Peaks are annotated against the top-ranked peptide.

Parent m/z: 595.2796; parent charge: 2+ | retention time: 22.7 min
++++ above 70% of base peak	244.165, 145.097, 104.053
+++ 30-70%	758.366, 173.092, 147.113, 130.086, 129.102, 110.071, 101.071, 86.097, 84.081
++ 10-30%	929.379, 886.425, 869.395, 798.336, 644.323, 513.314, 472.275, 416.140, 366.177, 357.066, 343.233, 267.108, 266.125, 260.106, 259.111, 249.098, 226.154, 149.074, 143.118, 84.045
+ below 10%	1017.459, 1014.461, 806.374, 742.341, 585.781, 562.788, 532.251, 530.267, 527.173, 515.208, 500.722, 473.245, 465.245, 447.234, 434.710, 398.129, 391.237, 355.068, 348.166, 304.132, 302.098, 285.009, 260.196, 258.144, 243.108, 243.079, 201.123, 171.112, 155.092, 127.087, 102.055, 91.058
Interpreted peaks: 147.113 [y1 +K], 244.165 [y2 +P], 343.233 [y3 +V], 472.275 [y4 +E], 644.323 [y6 +GD], 758.366 [y7 +N], 886.425 [y8 +Q], 1017.459 [y9 +M], 173.092 [b2 +TA], 304.132 [b3 +M], 129.102 [y1-H2O], 130.086 [y1-NH3], 226.154 [y2-H2O], 869.395 [y8-NH3], 434.710 [y8-H2O^2+], 500.722 [y9-NH3^2+], 145.097 [a2], 243.108 [QN internal], 260.106 [MQ internal], 302.098 [GDE internal], 416.140 [NGDE internal], 84.045 [imm E-H2O], 84.081 [imm K-NH3], 101.071 [imm Q], 102.055 [imm E], 104.053 [imm M]
Peptide: TAMQNGDEVPK
Estimated confidence: 0.99
Modifications: none; Chemical formula: C48H80N14O19S; Monoisotopic mass: 1188.5445 Da; Error: +0.1 ppm; Backbone bonds with an ion: 8 of 10; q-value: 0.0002; Residues whose order the peaks leave open: T1-A2, G6-D7

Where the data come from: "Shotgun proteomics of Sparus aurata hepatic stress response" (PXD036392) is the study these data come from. Sample organism: Sparus aurata. Cleaved with trypsin. Data acquired on Q Exactive.